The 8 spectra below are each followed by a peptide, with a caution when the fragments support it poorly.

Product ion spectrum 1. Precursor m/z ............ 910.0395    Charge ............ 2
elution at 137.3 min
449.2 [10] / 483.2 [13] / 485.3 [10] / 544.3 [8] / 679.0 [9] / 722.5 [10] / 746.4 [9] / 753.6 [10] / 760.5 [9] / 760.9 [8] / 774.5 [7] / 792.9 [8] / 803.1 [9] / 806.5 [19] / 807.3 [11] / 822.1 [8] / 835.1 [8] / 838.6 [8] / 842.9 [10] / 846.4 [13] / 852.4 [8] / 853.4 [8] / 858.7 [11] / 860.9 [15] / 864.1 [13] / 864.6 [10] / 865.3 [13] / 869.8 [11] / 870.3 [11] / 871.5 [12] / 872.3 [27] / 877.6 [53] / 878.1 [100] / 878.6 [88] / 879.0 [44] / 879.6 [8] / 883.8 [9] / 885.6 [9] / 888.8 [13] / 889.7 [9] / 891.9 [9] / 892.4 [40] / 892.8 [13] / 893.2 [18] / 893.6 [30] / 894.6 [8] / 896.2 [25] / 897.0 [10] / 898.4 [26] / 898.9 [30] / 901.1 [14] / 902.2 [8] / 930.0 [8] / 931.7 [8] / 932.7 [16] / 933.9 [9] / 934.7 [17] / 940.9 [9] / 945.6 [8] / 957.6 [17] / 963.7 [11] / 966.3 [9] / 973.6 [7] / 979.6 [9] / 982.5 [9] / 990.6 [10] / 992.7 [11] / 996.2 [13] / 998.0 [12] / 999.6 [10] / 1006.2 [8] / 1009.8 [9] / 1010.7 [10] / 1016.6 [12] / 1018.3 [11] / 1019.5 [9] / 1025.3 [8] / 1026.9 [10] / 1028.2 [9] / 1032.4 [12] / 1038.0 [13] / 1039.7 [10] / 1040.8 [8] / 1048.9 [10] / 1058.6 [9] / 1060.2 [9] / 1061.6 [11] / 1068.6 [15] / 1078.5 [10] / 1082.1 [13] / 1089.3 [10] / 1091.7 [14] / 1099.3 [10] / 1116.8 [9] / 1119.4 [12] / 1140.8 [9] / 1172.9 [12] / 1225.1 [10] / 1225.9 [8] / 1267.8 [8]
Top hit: no reliable match

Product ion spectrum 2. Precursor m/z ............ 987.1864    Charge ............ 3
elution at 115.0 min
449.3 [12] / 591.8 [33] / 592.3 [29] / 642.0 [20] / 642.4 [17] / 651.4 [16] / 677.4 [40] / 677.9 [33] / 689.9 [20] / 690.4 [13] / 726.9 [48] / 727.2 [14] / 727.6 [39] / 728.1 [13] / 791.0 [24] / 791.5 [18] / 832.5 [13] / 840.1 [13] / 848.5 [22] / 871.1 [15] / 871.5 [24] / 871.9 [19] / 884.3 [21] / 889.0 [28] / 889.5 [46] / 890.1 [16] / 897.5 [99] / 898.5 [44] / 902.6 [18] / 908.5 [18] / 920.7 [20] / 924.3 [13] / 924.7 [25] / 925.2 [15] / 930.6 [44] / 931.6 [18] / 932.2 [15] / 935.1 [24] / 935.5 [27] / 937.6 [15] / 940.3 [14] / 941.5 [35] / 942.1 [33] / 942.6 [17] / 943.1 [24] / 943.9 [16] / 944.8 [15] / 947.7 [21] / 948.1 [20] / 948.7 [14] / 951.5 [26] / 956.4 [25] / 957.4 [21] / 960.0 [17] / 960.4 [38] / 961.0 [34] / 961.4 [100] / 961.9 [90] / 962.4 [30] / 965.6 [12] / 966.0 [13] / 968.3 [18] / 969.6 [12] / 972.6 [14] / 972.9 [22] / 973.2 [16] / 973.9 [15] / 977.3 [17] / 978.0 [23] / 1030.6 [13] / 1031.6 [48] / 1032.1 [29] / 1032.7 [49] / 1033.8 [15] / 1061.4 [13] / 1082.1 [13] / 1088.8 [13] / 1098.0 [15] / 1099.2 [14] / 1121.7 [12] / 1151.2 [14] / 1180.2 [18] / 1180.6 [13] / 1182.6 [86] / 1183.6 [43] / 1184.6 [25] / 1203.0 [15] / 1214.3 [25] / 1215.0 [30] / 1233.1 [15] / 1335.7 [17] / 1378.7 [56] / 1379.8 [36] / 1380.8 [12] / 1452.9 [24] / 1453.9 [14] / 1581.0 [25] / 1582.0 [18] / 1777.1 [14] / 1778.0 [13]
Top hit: (itraq8)-AVQGGAAAPVVGAVQ(deam)PVPGMPPMTQAPR (prob. 0.25); or (itraq8)-AVQGGAAAPVVGAVQPVPGMPPMTQ(deam)APR (prob. 0.10); or another sequence or form (prob. 0.65)
Localization is not certain.
Ion assignments under the best match: 449.3 -> y8^2 | 591.8 -> y11^2 | 689.9 -> y13^2 | 726.9 -> b14^2 | 791.5 -> b15^2 | 889.5 -> b17^2 | 897.5 -> y8 | 898.5 -> y8+i | 930.6 -> b8 | 931.6 -> b8+i | 1032.1 -> b20^2 | 1182.6 -> y11 | 1183.6 -> y11+i | 1378.7 -> y13 | 1379.8 -> y13+i | 1452.9 -> b14 | 1453.9 -> b14+i

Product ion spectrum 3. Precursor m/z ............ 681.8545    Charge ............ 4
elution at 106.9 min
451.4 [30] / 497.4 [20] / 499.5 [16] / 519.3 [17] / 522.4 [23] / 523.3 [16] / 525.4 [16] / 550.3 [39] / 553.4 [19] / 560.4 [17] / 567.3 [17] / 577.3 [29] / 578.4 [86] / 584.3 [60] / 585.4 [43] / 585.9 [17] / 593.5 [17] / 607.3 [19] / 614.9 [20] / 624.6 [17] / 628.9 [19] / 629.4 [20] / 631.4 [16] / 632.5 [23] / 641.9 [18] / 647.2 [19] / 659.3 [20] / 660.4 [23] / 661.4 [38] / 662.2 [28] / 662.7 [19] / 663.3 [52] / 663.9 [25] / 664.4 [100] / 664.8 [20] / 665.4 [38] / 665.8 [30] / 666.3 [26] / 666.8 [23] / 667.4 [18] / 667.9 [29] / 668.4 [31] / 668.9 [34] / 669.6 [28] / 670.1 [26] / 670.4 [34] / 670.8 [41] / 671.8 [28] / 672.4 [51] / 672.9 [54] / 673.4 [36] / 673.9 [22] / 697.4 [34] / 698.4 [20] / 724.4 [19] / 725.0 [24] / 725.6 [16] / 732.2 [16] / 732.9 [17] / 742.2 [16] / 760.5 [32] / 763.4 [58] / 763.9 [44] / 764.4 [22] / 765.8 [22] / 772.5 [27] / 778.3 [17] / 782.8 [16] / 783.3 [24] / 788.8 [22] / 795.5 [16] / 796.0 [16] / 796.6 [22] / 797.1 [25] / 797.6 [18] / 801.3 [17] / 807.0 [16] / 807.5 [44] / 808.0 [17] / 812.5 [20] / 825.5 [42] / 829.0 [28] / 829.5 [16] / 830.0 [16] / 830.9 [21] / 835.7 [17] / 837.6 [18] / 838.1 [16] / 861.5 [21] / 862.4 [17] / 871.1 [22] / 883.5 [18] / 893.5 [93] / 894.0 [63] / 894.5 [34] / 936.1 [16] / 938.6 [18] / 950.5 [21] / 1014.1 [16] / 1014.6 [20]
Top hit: (itraq8)-K(itraq8)MEGDLN(deam)EMEIQLSHANR (prob. 0.50); or (itraq8)-K(itraq8)MEGDLNEMEIQLSHANR isolated at M+1 (prob. 0.45)
A deamidated peptide is hard to tell from a heavier isotope of the unmodified one.
Ion assignments under the best match: 497.4 -> y4 | 584.3 -> y5 | 664.4 -> y11^2 | 697.4 -> y6 | 698.4 -> y6+i | 763.9 -> b8^2 | 825.5 -> y7 | 829.5 -> b9^2 | 894.0 -> b10^2 | 938.6 -> y8 | 950.5 -> b11^2 | 1014.6 -> b12^2

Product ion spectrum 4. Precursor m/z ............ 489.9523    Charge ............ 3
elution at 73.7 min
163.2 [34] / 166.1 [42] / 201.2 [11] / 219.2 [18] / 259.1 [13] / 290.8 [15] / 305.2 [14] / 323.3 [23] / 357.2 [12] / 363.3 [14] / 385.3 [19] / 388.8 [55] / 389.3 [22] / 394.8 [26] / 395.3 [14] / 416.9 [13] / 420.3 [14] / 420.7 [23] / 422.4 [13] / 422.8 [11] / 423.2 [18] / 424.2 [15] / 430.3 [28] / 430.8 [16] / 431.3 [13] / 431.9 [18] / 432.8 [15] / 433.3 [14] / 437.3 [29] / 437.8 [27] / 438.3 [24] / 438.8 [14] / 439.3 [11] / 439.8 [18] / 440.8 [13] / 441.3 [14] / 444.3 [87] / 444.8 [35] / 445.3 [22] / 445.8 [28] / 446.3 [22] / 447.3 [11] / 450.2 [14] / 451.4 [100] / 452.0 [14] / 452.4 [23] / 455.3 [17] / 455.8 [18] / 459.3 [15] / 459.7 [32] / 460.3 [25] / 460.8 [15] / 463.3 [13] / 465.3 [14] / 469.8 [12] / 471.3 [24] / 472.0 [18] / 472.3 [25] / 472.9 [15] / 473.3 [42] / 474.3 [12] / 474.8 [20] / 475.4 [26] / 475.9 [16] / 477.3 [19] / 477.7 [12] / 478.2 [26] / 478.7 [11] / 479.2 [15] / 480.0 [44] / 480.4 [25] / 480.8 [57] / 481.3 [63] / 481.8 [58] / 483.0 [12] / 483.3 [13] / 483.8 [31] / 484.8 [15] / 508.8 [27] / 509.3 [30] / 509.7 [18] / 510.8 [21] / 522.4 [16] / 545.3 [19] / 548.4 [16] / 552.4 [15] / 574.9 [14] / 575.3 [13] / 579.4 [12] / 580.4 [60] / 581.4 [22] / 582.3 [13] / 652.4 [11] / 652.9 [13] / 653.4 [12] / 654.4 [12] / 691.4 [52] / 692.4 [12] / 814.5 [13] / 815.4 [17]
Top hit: (itraq8)-AEWPVEK(itraq8) isolated at M+1 (prob. 0.30); or another sequence or form (prob. 0.70)
Ion assignments: 388.8 -> y4^2 | 394.8 -> b4^2 | 444.3 -> b5^2 | 451.4 -> y1 | 481.8 -> y5^2 | 483.8 -> parent-H2O^3 | 580.4 -> y2 | 581.4 -> y2+i | 691.4 -> b3 | 692.4 -> b3+i

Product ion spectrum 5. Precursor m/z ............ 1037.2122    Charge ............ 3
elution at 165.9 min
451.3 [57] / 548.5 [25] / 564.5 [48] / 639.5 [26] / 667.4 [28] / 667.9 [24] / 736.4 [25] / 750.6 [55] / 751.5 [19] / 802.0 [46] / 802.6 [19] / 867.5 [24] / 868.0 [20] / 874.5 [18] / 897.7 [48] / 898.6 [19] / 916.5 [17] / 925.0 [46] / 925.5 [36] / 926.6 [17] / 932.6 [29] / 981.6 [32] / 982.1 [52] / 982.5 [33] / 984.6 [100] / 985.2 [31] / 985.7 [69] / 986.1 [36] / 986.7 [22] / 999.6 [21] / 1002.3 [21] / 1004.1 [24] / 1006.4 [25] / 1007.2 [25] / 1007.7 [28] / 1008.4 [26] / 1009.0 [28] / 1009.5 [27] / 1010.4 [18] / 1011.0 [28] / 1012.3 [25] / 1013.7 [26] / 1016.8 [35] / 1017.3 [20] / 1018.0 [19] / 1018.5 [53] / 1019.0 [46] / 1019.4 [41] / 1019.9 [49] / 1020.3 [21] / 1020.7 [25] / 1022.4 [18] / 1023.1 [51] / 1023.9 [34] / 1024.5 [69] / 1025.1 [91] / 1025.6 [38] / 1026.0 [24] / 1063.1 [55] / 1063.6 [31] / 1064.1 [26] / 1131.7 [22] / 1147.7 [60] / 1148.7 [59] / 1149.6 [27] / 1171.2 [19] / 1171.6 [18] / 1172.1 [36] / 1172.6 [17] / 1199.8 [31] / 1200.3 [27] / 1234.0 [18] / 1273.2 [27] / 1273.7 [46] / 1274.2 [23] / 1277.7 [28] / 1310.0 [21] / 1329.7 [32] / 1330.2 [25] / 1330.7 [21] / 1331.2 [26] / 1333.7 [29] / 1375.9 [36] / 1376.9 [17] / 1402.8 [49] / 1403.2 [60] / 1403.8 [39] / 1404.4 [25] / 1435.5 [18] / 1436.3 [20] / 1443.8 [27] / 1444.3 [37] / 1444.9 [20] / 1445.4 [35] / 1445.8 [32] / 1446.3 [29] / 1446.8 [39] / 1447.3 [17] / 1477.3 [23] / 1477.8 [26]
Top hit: (itraq8)-ATGATQQDANASSLLDIYSFWLK(itraq8) isolated at M+1 (prob. 0.35); or (itraq8)-ATGATQQDAN(deam)ASSLLDIYSFWLK(itraq8) (prob. 0.20); or (itraq8)-ATGATQ(deam)QDANASSLLDIYSFWLK(itraq8) (prob. 0.10); or (itraq8)-ATGATQQ(deam)DANASSLLDIYSFWLK(itraq8) (prob. 0.10); or another sequence or form (prob. 0.25)
Ion assignments under the best match: 451.3 -> y1 | 564.5 -> y2 | 667.4 -> b11^2 | 750.6 -> y3 | 751.5 -> y3+i | 867.5 -> b15^2 | 897.7 -> y4 | 898.6 -> y4+i | 925.0 -> b16^2 | 984.6 -> y5 | 1016.8 -> y15^2 | 1063.1 -> b18^2 | 1147.7 -> y6 | 1171.2 -> b20-H2O^2 | 1273.2 -> b21^2 | 1329.7 -> b22^2 | 1333.7 -> b11 | 1375.9 -> y8 | 1376.9 -> y8+i

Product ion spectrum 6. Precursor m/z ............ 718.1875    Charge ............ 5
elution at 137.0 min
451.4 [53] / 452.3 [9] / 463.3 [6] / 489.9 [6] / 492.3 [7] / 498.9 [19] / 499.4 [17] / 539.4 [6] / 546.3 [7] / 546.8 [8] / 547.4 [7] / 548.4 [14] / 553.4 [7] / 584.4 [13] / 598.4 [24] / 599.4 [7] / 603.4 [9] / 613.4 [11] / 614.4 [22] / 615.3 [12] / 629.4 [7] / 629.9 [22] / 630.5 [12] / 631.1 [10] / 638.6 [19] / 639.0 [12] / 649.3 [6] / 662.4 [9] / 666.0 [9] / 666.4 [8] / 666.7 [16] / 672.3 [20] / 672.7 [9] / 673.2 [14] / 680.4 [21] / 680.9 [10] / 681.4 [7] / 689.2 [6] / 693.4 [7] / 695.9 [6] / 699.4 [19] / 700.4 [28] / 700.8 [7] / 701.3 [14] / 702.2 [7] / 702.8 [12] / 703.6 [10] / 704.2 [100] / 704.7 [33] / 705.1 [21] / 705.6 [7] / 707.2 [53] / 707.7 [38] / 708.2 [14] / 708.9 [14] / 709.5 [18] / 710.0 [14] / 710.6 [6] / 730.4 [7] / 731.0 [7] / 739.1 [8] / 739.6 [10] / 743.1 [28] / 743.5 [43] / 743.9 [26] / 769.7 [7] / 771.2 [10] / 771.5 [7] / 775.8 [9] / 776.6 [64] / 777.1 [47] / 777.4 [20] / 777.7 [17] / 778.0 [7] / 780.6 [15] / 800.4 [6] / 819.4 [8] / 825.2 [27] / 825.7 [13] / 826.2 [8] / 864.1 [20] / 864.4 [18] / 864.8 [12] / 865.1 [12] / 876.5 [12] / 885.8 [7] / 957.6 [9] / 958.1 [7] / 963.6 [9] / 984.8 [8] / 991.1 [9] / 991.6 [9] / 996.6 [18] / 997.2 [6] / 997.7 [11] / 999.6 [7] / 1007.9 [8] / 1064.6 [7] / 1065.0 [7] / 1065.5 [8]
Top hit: (itraq8)-NEDEDSPNK(itraq8)LYTLVTYVPVTTFK(itraq8) isolated at M+1 (prob. 0.50); or (itraq8)-N(deam)EDEDSPNK(itraq8)LYTLVTYVPVTTFK(itraq8) (prob. 0.25); or (itraq8)-NEDEDSPN(deam)K(itraq8)LYTLVTYVPVTTFK(itraq8) (prob. 0.10); or another sequence or form (prob. 0.15)
Ion assignments under the best match: 451.4 -> y1 | 452.3 -> y1+i | 548.4 -> b2 or y7^2 | 598.4 -> y2 | 599.4 -> y2+i | 699.4 -> y3 | 800.4 -> y4 | 957.6 -> b11^2 | 996.6 -> y6 | 1064.6 -> b13^2

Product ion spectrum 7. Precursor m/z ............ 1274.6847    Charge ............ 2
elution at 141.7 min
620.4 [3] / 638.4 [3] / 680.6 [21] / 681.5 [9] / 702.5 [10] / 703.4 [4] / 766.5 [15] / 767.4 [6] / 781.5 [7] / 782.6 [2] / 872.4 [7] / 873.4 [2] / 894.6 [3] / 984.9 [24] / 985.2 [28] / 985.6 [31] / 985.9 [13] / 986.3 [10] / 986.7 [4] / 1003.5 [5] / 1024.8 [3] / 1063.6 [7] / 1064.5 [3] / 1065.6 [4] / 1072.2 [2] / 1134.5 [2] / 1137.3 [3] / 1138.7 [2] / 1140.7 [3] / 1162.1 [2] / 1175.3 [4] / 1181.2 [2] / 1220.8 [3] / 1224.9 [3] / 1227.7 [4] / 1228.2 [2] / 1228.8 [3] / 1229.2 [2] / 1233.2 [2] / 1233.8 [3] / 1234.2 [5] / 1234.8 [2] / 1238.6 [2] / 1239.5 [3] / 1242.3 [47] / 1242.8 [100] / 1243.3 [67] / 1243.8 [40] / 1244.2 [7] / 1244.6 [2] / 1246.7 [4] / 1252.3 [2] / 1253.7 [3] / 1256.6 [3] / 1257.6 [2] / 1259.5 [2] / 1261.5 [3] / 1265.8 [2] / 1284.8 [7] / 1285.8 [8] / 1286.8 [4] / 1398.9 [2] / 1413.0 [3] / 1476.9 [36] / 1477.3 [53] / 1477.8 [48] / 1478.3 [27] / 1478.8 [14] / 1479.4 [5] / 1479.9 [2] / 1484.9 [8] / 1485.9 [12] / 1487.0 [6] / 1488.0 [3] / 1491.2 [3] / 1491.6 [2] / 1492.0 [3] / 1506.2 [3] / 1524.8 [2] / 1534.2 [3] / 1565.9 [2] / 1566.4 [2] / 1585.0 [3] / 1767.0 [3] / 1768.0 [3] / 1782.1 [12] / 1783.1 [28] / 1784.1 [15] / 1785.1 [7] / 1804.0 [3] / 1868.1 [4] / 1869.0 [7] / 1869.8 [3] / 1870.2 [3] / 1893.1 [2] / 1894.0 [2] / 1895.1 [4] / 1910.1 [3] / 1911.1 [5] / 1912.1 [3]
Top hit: (itraq8)-M(ox)SVQ(deam)PTVSLGGFEITPPVVLR (prob. 0.25); or another sequence or form (prob. 0.75)
Ion assignments: 620.4 -> b3-H2O | 638.4 -> b3 | 680.6 -> y6 | 681.5 -> y6+i | 781.5 -> y7 | 782.6 -> y7+i | 894.6 -> y8 | 1134.5 -> b8-NH3 | 1227.7 -> y11 | 1246.7 -> b9-H2O | 1284.8 -> y12 | 1484.9 -> y14 | 1565.9 -> y15-H2O | 1782.1 -> y17 | 1869.0 -> b15 | 1869.8 -> b15+i | 1893.1 -> y18-H2O | 1894.0 -> y18-H2O+i | 1911.1 -> y18 | 1912.1 -> y18+i

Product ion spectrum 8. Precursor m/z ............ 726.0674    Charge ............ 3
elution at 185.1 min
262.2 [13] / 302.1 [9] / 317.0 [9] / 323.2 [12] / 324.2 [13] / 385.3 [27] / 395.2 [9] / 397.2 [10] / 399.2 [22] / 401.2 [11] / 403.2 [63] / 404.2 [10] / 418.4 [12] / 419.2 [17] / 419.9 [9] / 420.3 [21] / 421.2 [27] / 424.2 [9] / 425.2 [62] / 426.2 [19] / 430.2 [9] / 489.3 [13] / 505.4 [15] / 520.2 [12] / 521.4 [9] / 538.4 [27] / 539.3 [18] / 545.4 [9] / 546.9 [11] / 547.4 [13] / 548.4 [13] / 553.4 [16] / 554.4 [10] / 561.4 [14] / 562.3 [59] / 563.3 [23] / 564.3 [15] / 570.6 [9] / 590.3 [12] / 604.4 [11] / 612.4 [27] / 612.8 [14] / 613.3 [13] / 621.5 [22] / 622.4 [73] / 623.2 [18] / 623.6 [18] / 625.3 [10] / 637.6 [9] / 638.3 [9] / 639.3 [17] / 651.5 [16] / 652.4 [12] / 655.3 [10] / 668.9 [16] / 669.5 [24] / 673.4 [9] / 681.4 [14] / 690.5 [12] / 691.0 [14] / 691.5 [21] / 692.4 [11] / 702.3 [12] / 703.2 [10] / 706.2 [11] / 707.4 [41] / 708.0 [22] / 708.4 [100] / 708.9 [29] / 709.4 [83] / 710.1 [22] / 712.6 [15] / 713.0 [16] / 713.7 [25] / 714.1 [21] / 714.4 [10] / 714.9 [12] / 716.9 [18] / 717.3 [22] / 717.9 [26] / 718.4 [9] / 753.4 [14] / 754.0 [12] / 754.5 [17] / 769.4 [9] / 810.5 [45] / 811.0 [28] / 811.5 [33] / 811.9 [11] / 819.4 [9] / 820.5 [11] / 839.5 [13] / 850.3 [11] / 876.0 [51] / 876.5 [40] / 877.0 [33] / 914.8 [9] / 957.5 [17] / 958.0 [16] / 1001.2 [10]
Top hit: (itraq8)-AMTTGAIAAMLSTILYSR isolated at M+1 (prob. 0.90)
Matched intensity: 18% | Organism: Rattus norvegicus | Residues whose order the peaks leave open: A1-A9
Ion assignments: 262.2 -> y2 | 425.2 -> y3 | 426.2 -> y3+i | 538.4 -> y4 | 546.9 -> b9^2 | 612.4 -> b10^2 | 651.5 -> y5 | 668.9 -> b11^2 | 712.6 -> b12^2 | 810.5 -> b14-H2O^2 | 819.4 -> b14^2 or b6-H2O | 839.5 -> y7 | 876.0 -> b15^2 | 957.5 -> b16^2 | 1001.2 -> b17^2

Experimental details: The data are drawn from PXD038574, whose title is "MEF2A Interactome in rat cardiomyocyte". The sample originates from Rattus norvegicus. Affinity purification of Flag-tagged MEF2A from primary neonatal rat cardiomyocytes was used to define the MEF2A interactome. Experimental condition: strain: Sprague Dawley; material: primary neonatal cardiomyocytes; treatment: anti-Flag immunoprecipitation; medium: DMEM/F12 with 10% fetal bovine serum; mixed conditions: 3 Flag-MEF2A transfected and 3 non-transfected control IPs. Protein digestion was performed with trypsin. Acquisition details: instrument Orbitrap Fusion, fragmentation CID. The fragment scans are low resolution (about ±0.5 m/z).